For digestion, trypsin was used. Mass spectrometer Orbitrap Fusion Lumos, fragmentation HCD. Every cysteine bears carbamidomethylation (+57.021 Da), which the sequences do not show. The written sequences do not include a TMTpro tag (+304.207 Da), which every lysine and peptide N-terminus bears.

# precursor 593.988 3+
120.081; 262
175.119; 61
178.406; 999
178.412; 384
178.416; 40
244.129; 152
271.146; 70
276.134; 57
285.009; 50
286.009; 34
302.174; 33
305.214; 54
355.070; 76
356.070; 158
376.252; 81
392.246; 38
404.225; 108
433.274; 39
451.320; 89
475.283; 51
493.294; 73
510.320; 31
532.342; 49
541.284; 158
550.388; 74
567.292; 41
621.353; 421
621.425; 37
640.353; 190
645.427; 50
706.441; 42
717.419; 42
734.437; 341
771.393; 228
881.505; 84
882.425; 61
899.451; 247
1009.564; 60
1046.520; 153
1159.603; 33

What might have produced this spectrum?
STQLFQMVHTQR [confident]

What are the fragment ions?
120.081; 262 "immonium F"
175.119; 61 "y1"
178.406; 999 "?"
178.412; 384 "?"
178.416; 40 "?"
244.129; 152 "?"
271.146; 70 "y4++"
276.134; 57 "int FQ"
285.009; 50 "?"
286.009; 34 "?"
302.174; 33 "?"
305.214; 54 "whole tag"
355.070; 76 "?"
356.070; 158 "?"
376.252; 81 "?"
392.246; 38 "b1"
404.225; 108 "y3"
433.274; 39 "?"
451.320; 89 "?"
475.283; 51 "b2-H2O"
493.294; 73 "b2"
510.320; 31 "?"
532.342; 49 "?"
541.284; 158 "y4"
550.388; 74 "?"
567.292; 41 "?"
621.353; 421 "b3"
621.425; 37 "?"
640.353; 190 "y5"
645.427; 50 "?"
706.441; 42 "a4"
717.419; 42 "?"
734.437; 341 "b4"
771.393; 228 "y6"
881.505; 84 "b5"
882.425; 61 "y7-NH3"
899.451; 247 "y7"
1009.564; 60 "b6"
1046.520; 153 "y8"
1159.603; 33 "y9"